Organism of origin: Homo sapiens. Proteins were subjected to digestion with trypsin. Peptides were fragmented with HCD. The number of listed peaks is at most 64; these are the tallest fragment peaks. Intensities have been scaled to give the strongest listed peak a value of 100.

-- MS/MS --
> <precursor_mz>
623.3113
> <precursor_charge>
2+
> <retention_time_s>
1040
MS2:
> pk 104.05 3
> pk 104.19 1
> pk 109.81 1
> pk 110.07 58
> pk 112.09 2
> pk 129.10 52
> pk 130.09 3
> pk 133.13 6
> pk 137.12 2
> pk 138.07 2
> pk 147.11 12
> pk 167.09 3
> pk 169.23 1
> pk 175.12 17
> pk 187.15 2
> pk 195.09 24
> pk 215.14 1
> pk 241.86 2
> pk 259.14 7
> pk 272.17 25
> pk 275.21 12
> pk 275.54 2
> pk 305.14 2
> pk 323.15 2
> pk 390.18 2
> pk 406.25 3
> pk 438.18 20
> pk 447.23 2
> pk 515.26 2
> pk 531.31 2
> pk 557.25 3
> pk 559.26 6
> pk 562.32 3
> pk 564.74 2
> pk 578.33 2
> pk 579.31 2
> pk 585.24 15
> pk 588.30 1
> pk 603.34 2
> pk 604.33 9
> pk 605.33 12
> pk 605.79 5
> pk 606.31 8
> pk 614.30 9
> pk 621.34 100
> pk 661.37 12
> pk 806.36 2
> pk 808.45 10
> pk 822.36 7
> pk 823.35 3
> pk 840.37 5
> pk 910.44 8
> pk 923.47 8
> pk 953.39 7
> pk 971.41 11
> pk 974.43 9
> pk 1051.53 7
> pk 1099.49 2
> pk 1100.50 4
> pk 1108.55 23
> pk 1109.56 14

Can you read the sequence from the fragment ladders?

A precursor at m/z 623.3113 with charge 2+ means a neutral mass of 1244.608 Da.

y fragments, read from the C-terminus, starting with one water and one proton (19.018):
y1 147.11: +128.09 = K
y2 275.21: +128.10 = K
y3 406.25: +131.04 = M
y? 661.37: +255.12 = unidentified residues
y? 808.45: +147.08 = F
y? 923.47: +115.02 = D
y? 1051.53: +128.06 = Q
y? 1108.55: +57.02 = G
Gap between the last y ion and the whole peptide (MH+): 137.07 = H

Reading from the N-terminal end, the b series starts at a proton (1.007):
b2 195.09: +194.08 = a gap consistent with G + H
b3 323.15: +128.06 = Q
b4 438.18: +115.03 = D
b5 585.24: +147.06 = F
b? 840.37: +255.13 = unidentified residues
b? 971.41: +131.04 = M
MH+ - H2O - last b ion: 256.19 = maybe K + K

These steps get as far as HGQDF[255.13]MKK, leaving the gaps open.

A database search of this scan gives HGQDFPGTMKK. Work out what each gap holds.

255.13: PGT, 255.122 by calculation
Whole peptide: calculated 1244.597 Da, measured 1244.608.

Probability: 0.99
Fragment assignments: 147.11 [y1+], 275.21 [y2+], 406.25 [y3+], 661.37 [y6+], 808.45 [y7+], 923.47 [y8+], 1051.53 [y9+], 1108.55 [y10+], 195.09 [b2+], 323.15 [b3+], 438.18 [b4+], 585.24 [b5+], 840.37 [b8+], 971.41 [b9+], 129.10 [y1-H2O+], 130.09 [y1-NH3+], 305.14 [b3-H2O+], 822.36 [b8-H2O+], 953.39 [b9-H2O+], 167.09 [a2+], 557.25 [a5+], 614.30 [prec-H2O++], 104.05 [immonium M], 110.07 [immonium H]